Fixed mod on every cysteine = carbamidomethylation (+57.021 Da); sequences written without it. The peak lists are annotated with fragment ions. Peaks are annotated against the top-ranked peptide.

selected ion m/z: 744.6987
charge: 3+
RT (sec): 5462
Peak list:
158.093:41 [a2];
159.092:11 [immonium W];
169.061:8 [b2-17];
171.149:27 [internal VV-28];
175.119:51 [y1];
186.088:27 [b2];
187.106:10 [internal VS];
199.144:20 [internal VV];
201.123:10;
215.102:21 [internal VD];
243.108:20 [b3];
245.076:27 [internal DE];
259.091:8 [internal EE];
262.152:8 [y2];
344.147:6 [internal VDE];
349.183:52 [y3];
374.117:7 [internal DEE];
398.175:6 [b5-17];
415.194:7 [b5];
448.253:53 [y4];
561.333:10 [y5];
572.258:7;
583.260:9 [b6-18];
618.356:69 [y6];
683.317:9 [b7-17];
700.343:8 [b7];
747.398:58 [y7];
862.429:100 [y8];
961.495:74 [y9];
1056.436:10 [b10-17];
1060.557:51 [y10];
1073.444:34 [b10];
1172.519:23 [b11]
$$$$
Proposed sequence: NAGATWVDEEVVVDEGLVSSR (secure, 99%)
Modified residues: none
Calculated mass: 2231.0706 Da
Matched intensity: 98%
Bonds covered: 15 of 20
Observed mass: 2231.074 Da
Order not fixed by the main ion series: N1-A2, A4-T5, W6-V7, D8-E10

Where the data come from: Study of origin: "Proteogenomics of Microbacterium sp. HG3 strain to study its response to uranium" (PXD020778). Sampled organism(s): Microbacterium sp. Conditions of this sample: strain: HG3. Proteolytic enzyme: trypsin. Instrument for these spectra: Q Exactive HF.